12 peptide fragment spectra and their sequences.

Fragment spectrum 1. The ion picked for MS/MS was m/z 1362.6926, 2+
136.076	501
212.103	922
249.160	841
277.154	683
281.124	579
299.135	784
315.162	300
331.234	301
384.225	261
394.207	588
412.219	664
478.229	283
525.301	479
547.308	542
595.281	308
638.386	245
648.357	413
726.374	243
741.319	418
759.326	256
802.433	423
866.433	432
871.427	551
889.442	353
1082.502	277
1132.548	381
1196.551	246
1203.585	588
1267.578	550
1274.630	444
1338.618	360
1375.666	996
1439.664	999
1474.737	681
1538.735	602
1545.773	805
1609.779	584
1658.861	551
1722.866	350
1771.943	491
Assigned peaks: y3 +AIK 331.234; y5 +SE 547.308; y6 +T 648.357; y8 +M[Oxidation]A 866.433; y10 +TD 1082.502; y11 +N 1196.551; y12 +A 1267.578; y13 +A 1338.618; y14 +T 1439.664; y15 +V 1538.735; y16 +A 1609.779; y17 +L 1722.866; b2 +YI 277.154; b4 +SN 478.229; b8 889.442; y8-CH4SO 802.433; y11-CH4SO 1132.548; y12-CH4SO 1203.585; y14-CH4SO 1375.666; y15-CH4SO 1474.737; y16-CH4SO 1545.773; y17-CH4SO 1658.861; y18-CH4SO 1771.943; b7-NH3 759.326; b8-H2O 871.427; a2 249.160; internal-NP 212.103; internal-SNP-H2O 281.124; internal-SNP 299.135; internal-ISNP 412.219; internal-PNSII 525.301; internal-PNSIIL 638.386; immonium Y 136.076
Possible identities:
* YISNPNSIILAVTAANTDM[Oxidation]ATSEAIK (prob. 0.99)
Formula: C117H194N30O42S
Monoisotopic mass: 2723.3688 Da
Intensity explained: 87%
Bond coverage: 15 of 25

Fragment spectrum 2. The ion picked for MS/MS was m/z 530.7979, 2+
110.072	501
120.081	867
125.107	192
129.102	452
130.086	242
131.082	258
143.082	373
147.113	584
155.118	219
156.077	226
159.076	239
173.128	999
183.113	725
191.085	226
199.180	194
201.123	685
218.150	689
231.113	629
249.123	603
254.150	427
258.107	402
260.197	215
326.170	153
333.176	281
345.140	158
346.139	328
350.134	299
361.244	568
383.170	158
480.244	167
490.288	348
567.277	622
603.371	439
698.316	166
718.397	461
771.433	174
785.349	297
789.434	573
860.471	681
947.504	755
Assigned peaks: y1 +K 147.113; y2 +L 260.197; y3 +T 361.244; y4 +E 490.288; y5 +I 603.371; y6 +D 718.397; y7 +A 789.434; y8 +A 860.471; y9 +S 947.504; b2 +LS 201.123; y1-H2O 129.102; y1-NH3 130.086; b2-H2O 183.113; b3-H2O 254.150; a2 173.128; internal-SA-CO 131.082; internal-AA 143.082; internal-SA 159.076; internal-AAD 258.107; internal-SAAD 345.140
Possible identities:
* LSAADIETLK (prob. 0.99)
Formula: C46H81N11O17
Monoisotopic mass: 1059.5812 Da
Intensity explained: 58%
Bond coverage: 9 of 9

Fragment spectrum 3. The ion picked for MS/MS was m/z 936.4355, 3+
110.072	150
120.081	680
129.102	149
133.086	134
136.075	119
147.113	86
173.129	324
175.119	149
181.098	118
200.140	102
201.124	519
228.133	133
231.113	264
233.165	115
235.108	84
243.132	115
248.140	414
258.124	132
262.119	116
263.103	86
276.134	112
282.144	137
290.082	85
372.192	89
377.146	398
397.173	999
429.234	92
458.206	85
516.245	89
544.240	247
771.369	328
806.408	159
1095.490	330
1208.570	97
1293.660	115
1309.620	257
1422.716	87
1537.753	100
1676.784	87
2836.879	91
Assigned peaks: y1 +R 175.119; y7 806.408; y9 +C[Carbamidomethyl]E 1095.490; y10 +L 1208.570; y11 +T 1309.620; y12 +L 1422.716; y13 +D 1537.753; b2 +QF 276.134; b2-H2O 258.124; b3-NH3 372.192; a2 248.140; immonium H 110.072; immonium F 120.081
Possible identities:
* QFIEC[Carbamidomethyl]AQQQHDLTLC[Carbamidomethyl]EGFNEALR (prob. 0.90)
Formula: C119H183N35O40S2
Monoisotopic mass: 2806.2803 Da
Intensity explained: 35%
Bond coverage: 8 of 22

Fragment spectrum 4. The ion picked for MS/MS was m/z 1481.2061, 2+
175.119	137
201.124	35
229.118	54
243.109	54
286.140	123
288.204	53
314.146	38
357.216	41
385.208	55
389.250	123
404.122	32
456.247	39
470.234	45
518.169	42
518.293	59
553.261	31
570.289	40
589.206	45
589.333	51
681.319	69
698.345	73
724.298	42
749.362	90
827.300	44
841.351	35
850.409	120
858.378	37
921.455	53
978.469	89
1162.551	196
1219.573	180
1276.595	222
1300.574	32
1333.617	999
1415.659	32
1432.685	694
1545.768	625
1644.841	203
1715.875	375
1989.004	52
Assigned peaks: y1 +R 175.119; y2 +L 288.204; y3 +T 389.250; y4 +E 518.293; y5 +A 589.333; y6 +C[Carbamidomethyl] 749.362; y7 +T 850.409; y8 +A 921.455; y9 +G 978.469; y11 +PS 1162.551; y12 +G 1219.573; y13 +G 1276.595; y14 +G 1333.617; y15 +V 1432.685; y16 +I 1545.768; y17 +V 1644.841; y18 +A 1715.875; y21 +SSV 1989.004; b2 +DI 229.118; b3 +G 286.140; b4 +V 385.208; b5 +A 456.247; b6 +N 570.289; b7 +Q 698.345; b8 +C[Carbamidomethyl] 858.378; y15-NH3 1415.659; b6-NH3 553.261; b7-NH3 681.319; b8-NH3 841.351; a2 201.124; a4 357.216; internal-NQ 243.109; internal-ANQ 314.146; internal-QC[Carbamidomethyl]D 404.122; internal-NQC[Carbamidomethyl]D 518.169
Possible identities:
* DIGVANQC[Carbamidomethyl]DSSVAVIVGGGPSGATC[Carbamidomethyl]AETLR (prob. 0.99)
Formula: C120H201N37O46S2
Monoisotopic mass: 2960.3968 Da
Intensity explained: 96%
Bond coverage: 25 of 29

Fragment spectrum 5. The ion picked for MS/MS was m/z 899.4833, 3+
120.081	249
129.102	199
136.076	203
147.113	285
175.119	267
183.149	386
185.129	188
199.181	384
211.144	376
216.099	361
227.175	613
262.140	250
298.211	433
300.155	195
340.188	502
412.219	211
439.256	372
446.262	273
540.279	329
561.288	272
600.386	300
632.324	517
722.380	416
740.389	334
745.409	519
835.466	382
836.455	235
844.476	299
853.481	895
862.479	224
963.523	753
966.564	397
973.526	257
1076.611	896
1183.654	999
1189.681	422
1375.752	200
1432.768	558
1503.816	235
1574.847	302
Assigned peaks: y1 +K 147.113; y2 +D 262.140; y4 +LA 446.262; y5 +D 561.288; y6 +A 632.324; y7 +L 745.409; y8 +V 844.476; y9 +E 973.526; y11 +PL 1183.654; b2 +LP 211.144; b4 +SN 412.219; b7 +IQS 740.389; b8 +I 853.481; b9 +I 966.564; y1-H2O 129.102; b7-H2O 722.380; b8-H2O 835.466; b8-NH3 836.455; a2 183.149; internal-IA 185.129; internal-II-CO 199.181; internal-QS 216.099; internal-II 227.175; internal-IIA 298.211; internal-LAD 300.155; internal-PLE 340.188; internal-PLEV 439.256; internal-PSNIQ 540.279
Possible identities:
* LPSNIQSIIASQSSSPLEVLADLADK (prob. 0.99)
Formula: C117H198N30O42
Monoisotopic mass: 2695.4280 Da
Intensity explained: 70%
Bond coverage: 14 of 25

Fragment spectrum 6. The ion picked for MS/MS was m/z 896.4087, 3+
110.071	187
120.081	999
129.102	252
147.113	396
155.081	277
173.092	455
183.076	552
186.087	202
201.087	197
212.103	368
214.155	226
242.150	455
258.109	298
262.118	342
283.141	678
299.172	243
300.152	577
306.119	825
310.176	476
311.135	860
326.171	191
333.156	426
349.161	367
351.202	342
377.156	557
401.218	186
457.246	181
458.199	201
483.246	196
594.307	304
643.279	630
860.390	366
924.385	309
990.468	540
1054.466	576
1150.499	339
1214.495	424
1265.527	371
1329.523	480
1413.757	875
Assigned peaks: y1 +K 147.113; y2 +Y 310.176; y3 +F 457.246; y4 +H 594.307; y8 1054.466; y9 +C[Carbamidomethyl] 1214.495; y10 +D 1329.523; b2 +EA 201.087; b3 +G 258.109; y1-H2O 129.102; y8-CH4SO 990.468; y9-CH4SO 1150.499; y10-CH4SO 1265.527; b2-H2O 183.076; b4-H2O 311.135; b5-H2O 458.199; b7-H2O 643.279; a2 173.092; internal-NA 186.087; internal-IQ-CO 214.155; internal-IQ 242.150; internal-FN 262.118; internal-NAI 299.172; internal-AFN 333.156; immonium H 110.071; immonium F 120.081
Possible identities:
* EAGAFNAIQIETIDC[Carbamidomethyl]PSM[Oxidation]EHFYK (prob. 0.90)
Formula: C118H175N29O39S2
Monoisotopic mass: 2686.2043 Da
Intensity explained: 63%
Bond coverage: 9 of 22

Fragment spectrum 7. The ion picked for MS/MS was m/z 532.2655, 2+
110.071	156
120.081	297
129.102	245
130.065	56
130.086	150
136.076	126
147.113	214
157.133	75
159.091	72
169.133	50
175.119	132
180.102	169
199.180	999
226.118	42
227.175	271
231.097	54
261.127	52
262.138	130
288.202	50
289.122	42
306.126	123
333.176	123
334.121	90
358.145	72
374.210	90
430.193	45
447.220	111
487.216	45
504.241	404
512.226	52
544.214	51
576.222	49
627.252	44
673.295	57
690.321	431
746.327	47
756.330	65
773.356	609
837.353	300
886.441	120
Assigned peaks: y1 +K 147.113; y2 +D 262.138; y3 +A 333.176; y4 +N 447.220; y5 +G 504.241; y6 +W 690.321; y7 +M[Oxidation] 837.353; b2 +LI 227.175; b3 +M[Oxidation] 374.210; y1-H2O 129.102; y1-NH3 130.086; y4-NH3 430.193; y5-NH3 487.216; y6-NH3 673.295; y7-CH4SO 773.356; y8-CH4SO 886.441; a2 199.180; internal-IM[Oxidation] 261.127; internal-M[Oxidation]W-CO 306.126; internal-M[Oxidation]W 334.121; immonium W 159.091
Possible identities:
* LIM[Oxidation]WGNADK (prob. 0.99)
Formula: C47H74N12O14S
Monoisotopic mass: 1062.5168 Da
Intensity explained: 74%
Bond coverage: 7 of 8

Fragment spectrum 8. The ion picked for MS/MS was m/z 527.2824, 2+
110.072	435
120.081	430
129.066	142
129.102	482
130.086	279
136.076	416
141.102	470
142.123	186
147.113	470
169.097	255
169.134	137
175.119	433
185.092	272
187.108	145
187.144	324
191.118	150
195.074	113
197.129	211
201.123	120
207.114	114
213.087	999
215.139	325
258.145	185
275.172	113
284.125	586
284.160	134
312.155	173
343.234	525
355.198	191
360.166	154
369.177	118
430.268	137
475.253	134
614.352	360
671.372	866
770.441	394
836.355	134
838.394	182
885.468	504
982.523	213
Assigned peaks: y1 +K 147.113; y3 +PV 343.234; y4 +S 430.268; y6 +PS 614.352; y7 +G 671.372; y8 +V 770.441; y9 +D 885.468; y10 +P 982.523; b2 +AP 169.097; b3 +D 284.125; y1-H2O 129.102; y1-NH3 130.086; a2 141.102; internal-PV-CO 169.134; internal-PS 185.092; internal-PV 197.129; internal-PD 213.087; internal-SPV 284.160; internal-PDV 312.155; internal-PDVG 369.177
Possible identities:
* APDVGPSSPVK (prob. 0.99)
Formula: C46H76N12O16
Monoisotopic mass: 1052.5502 Da
Intensity explained: 63%
Bond coverage: 8 of 10

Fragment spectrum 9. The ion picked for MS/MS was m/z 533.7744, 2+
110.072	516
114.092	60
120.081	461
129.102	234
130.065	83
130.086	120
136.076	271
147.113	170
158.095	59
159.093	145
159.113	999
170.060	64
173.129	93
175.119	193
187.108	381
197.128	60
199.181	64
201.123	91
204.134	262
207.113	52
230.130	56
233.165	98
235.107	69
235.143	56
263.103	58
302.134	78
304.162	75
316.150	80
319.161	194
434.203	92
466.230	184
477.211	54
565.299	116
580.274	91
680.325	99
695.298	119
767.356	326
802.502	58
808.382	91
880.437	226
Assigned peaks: y1 +K 147.113; y2 +G 204.134; y3 +D 319.161; y4 +F 466.230; y5 +V 565.299; y6 +D 680.325; y7 +S 767.356; y8 +I 880.437; b2 +SV 187.108; y1-H2O 129.102; y1-NH3 130.086; y3-NH3 302.134; a2 159.113; internal-IS-CO 173.129; internal-IS 201.123; internal-FD-CO 235.107; internal-FD 263.103; internal-ISD 316.150; immonium F 120.081
Possible identities:
* SVISDVFDGK (prob. 0.99)
Formula: C47H75N11O17
Monoisotopic mass: 1065.5342 Da
Intensity explained: 64%
Bond coverage: 8 of 9

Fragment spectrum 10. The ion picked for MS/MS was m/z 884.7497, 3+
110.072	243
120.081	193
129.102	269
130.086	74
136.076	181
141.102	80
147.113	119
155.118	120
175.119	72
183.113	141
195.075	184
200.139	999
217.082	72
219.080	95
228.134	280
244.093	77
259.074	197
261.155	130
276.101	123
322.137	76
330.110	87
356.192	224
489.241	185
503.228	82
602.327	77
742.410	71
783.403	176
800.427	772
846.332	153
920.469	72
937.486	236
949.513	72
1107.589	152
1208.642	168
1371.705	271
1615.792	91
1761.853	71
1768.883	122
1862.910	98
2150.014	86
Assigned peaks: y1 +K 147.113; y2 +N 261.155; y4 +NN 489.241; y5 +I 602.327; y7 +PT 800.427; y8 +H 937.486; y10 +GL 1107.589; y11 +T 1208.642; y12 +Y 1371.705; y15 +FNE 1761.853; y16 +T 1862.910; y19 +ATD 2150.014; b2 +NI 228.134; b3 +Q 356.192; b4 +M[Oxidation] 503.228; y1-H2O 129.102; y1-NH3 130.086; y7-NH3 783.403; a2 200.139; internal-TD 217.082; internal-M[Oxidation]A 219.080; internal-NE 244.093; internal-QM[Oxidation] 276.101; internal-YTG 322.137; immonium H 110.072; immonium F 120.081; immonium Y 136.076
Possible identities:
* NIQM[Oxidation]ATDTFNEYTGLHPTINNNK (prob. 0.99)
Formula: C113H174N32O40S
Monoisotopic mass: 2651.2286 Da
Intensity explained: 79%
Bond coverage: 14 of 22

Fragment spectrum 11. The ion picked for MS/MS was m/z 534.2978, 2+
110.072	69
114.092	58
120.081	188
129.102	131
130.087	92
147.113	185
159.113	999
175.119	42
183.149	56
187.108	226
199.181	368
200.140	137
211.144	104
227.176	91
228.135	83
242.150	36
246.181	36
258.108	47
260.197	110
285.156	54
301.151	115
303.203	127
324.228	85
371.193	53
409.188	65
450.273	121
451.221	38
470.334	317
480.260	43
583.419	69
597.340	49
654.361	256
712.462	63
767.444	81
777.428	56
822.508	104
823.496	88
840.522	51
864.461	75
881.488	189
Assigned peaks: y1 +K 147.113; y2 +V 246.181; y3 +G 303.203; y4 +F 450.273; y5 +F 597.340; y6 +G 654.361; y7 +L 767.444; y8 +N 881.488; b2 +SV 187.108; b3 +N 301.151; y1-H2O 129.102; y1-NH3 130.087; y8-NH3 864.461; a2 159.113; internal-NL-CO 200.140; internal-NL 228.135; internal-NLG 285.156; internal-GFFG 409.188; immonium F 120.081
Possible identities:
* SVNLGFFGVK (prob. 0.99)
Formula: C51H78N12O13
Monoisotopic mass: 1066.5811 Da
Intensity explained: 62%
Bond coverage: 8 of 9

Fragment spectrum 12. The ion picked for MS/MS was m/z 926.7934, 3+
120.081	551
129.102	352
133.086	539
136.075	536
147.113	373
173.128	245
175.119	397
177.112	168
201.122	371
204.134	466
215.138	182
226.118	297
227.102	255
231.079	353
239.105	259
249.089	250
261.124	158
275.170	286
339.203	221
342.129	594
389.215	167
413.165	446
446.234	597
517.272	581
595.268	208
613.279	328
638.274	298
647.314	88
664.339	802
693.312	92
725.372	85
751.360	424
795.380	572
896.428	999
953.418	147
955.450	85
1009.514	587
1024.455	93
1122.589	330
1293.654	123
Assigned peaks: y1 +K 147.113; y2 +G 204.134; y3 +A 275.170; y4 +N 389.215; y5 +G 446.234; y6 +A 517.272; y7 +F 664.339; y8 +M 795.380; y9 +T 896.428; y10 +L 1009.514; y11 +L 1122.589; b2 +VT 201.122; b6 613.279; y1-H2O 129.102; y7-NH3 647.314; b6-H2O 595.268; a2 173.128; internal-LT 215.138; internal-PQ 226.118; internal-PE 227.102; internal-M[Oxidation]T-H2O 231.079; internal-M[Oxidation]T 249.089; internal-IM[Oxidation] 261.124; internal-PQI 339.203; internal-PED 342.129; internal-PEDA 413.165; internal-PEDAPQ 638.274; immonium F 120.081
Possible identities:
* VTPEDAPQISDAIM[Oxidation]TALLTMFAGNAGK (prob. 0.99)
Formula: C120H196N30O41S2
Monoisotopic mass: 2777.3616 Da
Intensity explained: 79%
Bond coverage: 13 of 26

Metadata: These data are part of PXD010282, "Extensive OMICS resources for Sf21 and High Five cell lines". Species in the dataset: Spodoptera frugiperda and Trichoplusia ni. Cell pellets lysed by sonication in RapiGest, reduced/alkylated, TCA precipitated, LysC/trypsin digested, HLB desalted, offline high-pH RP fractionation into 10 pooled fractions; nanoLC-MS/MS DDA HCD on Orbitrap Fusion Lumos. The peptides result from digestion with trypsin. These are deconvoluted peaks, so an ion of higher charge, the precursor included, can appear at its 1+ m/z.